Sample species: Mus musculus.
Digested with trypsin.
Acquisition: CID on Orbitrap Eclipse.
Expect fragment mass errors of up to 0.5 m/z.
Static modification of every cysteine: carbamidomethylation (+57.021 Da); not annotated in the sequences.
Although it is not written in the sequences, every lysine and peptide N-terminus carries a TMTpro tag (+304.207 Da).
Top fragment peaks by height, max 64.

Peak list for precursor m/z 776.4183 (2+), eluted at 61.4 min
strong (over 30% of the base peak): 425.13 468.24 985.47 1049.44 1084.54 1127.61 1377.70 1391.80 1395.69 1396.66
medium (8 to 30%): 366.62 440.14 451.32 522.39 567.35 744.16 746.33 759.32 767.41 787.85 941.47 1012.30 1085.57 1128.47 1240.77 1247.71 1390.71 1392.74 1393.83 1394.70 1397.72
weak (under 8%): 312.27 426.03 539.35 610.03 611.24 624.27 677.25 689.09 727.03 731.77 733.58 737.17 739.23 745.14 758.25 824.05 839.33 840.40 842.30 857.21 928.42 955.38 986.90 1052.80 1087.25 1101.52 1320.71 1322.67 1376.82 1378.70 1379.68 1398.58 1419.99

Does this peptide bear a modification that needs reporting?
None to report.

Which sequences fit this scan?
YVGSMVADIHR [very high]

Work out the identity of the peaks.
312.27 y2 | 425.13 y3 | 426.03 y3 isotope | 440.14 a1 | 468.24 b1 | 539.35 a2 | 567.35 b2 | 611.24 y5 | 624.27 b3 | 767.41 p-H2O++ | 842.30 b5 | 928.42 y8 | 941.47 b6 | 985.47 y9 | 1084.54 y10 | 1085.57 y10 isotope | 1127.61 b8 | 1128.47 b8 isotope | 1240.77 b9 | 1377.70 b10 | 1378.70 b10 isotope

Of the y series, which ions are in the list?
y2, y3, y5, y8, y9 and y10.